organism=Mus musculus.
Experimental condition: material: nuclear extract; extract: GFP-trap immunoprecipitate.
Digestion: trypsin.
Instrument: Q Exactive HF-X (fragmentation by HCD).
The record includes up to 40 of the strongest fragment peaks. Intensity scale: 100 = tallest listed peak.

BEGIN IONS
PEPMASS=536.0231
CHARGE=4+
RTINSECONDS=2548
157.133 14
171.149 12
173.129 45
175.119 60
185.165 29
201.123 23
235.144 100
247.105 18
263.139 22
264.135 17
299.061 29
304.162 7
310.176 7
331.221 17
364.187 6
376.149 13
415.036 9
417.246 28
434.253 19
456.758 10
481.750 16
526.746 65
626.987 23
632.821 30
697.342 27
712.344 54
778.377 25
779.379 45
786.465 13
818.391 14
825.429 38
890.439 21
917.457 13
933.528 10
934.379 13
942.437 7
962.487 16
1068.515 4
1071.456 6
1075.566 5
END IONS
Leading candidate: YVVSGSKDETIHIYDMKR
Chance of being right: 0.90
PTMs: none
Mass error: +0.5 ppm
Matched intensity: 40%
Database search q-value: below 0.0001
Source protein: p21-activated protein kinase-interacting protein 1 (Pak1ip1, Q9DCE5)
Location: 54-71
Protein's organism: Mus musculus
Precursor neutral mass: 2140.063 Da
Assigned peaks:
mz,ion
175.119,y1
235.144,a2
263.139,b2
434.253,y3
481.750,y7++
626.987,y16+++
712.344,y5
825.429,y6
890.439,y15++
962.487,y7
1075.566,y8